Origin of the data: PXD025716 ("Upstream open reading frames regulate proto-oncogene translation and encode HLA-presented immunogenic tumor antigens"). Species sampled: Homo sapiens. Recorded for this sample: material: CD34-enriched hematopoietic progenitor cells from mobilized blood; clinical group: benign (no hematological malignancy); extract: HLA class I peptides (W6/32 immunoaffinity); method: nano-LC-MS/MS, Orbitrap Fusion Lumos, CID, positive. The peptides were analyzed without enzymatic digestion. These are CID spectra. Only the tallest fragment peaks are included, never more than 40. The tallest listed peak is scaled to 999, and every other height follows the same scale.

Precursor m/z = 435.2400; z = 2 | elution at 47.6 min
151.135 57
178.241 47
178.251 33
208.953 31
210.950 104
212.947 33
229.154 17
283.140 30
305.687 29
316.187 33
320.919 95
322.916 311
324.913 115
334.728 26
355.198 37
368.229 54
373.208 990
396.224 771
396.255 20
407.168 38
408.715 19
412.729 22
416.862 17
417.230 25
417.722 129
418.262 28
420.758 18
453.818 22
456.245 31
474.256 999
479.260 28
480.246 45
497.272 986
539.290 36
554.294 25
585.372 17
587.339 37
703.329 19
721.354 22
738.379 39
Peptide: GPQITGPSL (confidence 99%)
Modifications: none
Monoisotopic mass: 868.4654 Da
Bond coverage: 5 of 8
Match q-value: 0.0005
Protein match: Neuroblast differentiation-associated protein AHNAK (AHNAK, Q09666)
Protein positions: 372-380
Taxon: Homo sapiens
Measured neutral mass: 868.465 Da
Order not fixed by the main ion series: G1-Q3, P7-S8
Ion assignments: 474.256 (y5), 373.208 (y4), 497.272 (b5), 396.224 (b4), 368.229 (a4), 480.246 (b5-NH3), 738.379 (b8), 587.339 (y6), 355.198 (y4-H2O), 316.187 (y3), 456.245 (y5-H2O), 283.140 (b3), 479.260 (b5-H2O), 554.294 (b6), 721.354 (b8-NH3)